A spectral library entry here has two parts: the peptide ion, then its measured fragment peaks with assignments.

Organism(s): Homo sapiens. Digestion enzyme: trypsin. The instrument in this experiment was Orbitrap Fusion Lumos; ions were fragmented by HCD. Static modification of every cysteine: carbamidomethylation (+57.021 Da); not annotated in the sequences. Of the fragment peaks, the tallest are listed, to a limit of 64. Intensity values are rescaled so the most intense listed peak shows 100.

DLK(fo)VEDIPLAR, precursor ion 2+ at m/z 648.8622
1294.122 (7),
1181.213 (7),
1141.880 (7),
1068.607 (25) (y(9)+),
912.515 (100) (y(8)+),
813.447 (85) (y(7)+),
761.528 (8),
752.396 (7),
684.404 (25) (y(6)+),
644.824 (7),
632.226 (9),
613.319 (10) (b(5)+),
569.378 (19) (y(5)+),
534.026 (8),
484.276 (9) (b(4)+),
456.293 (51) (y(4)+),
410.594 (6),
396.239 (6),
385.208 (59) (b(3)+),
327.667 (6),
246.145 (9),
229.118 (22) (b(2)+),
227.175 (7),
203.873 (6),
203.085 (9),
201.123 (33) (a(2)+),
184.073 (33),
178.435 (19),
178.425 (83),
178.053 (7),
171.769 (5),
163.673 (5),
129.495 (4),
129.102 (13),
128.816 (4)
Confidence in the match: 90%

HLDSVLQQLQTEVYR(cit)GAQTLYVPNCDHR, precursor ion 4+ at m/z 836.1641
1211.585 (8),
1154.538 (13) (y(19)++),
1146.039 (16) (y(19)-NH3++),
1137.539 (9),
1090.511 (22) (y(18)++),
1083.511 (8),
1081.995 (13) (y(18)-NH3++),
1069.513 (12),
1060.465 (29) (y(8)+),
1040.997 (9),
1034.564 (20) (b(9)+),
975.473 (12) (y(16)++),
945.682 (8),
925.937 (13) (y(15)++),
921.479 (30) (b(8)+),
904.453 (7) (b(8)-NH3+),
897.393 (10) (y(7)+),
798.334 (68) (y(6)+),
793.420 (23) (b(7)+),
766.361 (24),
765.864 (12) (y(13)++),
724.105 (7),
704.196 (7),
688.350 (10) (b(12)-NH3++),
665.363 (35) (b(6)+),
632.844 (9),
552.280 (24) (b(5)+),
512.770 (7),
461.242 (14) (b(8)++),
451.396 (7),
410.400 (7),
399.669 (12) (y(6)++),
397.213 (15) (b(7)++),
376.260 (7),
333.185 (15) (b(6)++),
312.179 (13) (y(2)+),
274.141 (11),
265.331 (6),
256.025 (7),
251.229 (6),
251.151 (6) (b(2)+),
180.278 (6),
178.430 (100),
174.031 (7),
157.859 (6),
156.387 (6)
Confidence in the match: 98%

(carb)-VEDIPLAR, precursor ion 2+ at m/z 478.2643
916.851 (6),
813.448 (51) (y(7)+),
684.405 (50) (y(6)+),
587.336 (6),
569.377 (26) (y(5)+),
509.373 (6),
495.835 (9),
460.952 (9),
459.813 (8),
456.294 (100) (y(4)+),
439.269 (7) (y(4)-NH3+),
429.235 (7),
419.108 (57),
387.151 (17) (b(3)+),
365.182 (22),
363.415 (5),
344.146 (20),
332.668 (6),
295.116 (15),
288.134 (5),
272.125 (7) (b(2)+),
268.303 (5),
251.136 (8),
229.118 (10) (int. DI),
227.176 (7),
207.089 (4),
201.123 (14) (int. DI-CO),
199.180 (7),
197.344 (5),
193.997 (6),
180.512 (4),
178.433 (91),
178.423 (69),
178.416 (6),
154.579 (5),
143.081 (30) (b(1)+),
130.838 (4),
127.802 (4),
125.034 (4),
120.081 (4),
115.087 (49) (a(1)+),
112.931 (3),
102.776 (3),
99.569 (3),
99.415 (3),
99.314 (3),
97.090 (3)
Confidence in the match: 85%